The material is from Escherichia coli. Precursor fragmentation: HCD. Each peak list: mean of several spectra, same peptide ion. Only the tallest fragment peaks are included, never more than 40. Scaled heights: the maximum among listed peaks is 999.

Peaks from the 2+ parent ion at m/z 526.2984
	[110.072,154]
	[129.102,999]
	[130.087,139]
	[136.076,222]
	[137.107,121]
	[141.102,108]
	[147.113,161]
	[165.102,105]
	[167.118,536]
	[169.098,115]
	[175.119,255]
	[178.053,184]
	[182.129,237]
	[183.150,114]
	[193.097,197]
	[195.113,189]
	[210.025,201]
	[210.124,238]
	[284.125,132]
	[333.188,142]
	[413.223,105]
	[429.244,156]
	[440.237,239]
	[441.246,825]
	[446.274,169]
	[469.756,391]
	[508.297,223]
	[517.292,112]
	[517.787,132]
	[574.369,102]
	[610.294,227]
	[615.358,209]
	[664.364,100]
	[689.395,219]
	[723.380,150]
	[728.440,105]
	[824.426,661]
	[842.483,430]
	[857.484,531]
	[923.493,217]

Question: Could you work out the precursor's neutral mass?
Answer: 1050.582 Da; that is (m/z − 1.00728) times 2.

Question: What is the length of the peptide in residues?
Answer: Its length is 9 residues.

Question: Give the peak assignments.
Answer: 175.119 y1, 610.294 y5, 723.380 y6, 824.426 y7, 923.493 y8, 517.292 precursor-H2O^2, 517.787 precursor-NH3^2, 136.076 imm Y

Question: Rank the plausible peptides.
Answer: {"KVTLGYQSR": "99%"}

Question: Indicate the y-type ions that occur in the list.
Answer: y1, y5, y6, y7 and y8.

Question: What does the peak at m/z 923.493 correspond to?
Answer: What appears at m/z 923.493 is y8, namely the last 8 residues (VTLGYQSR), charge 1+.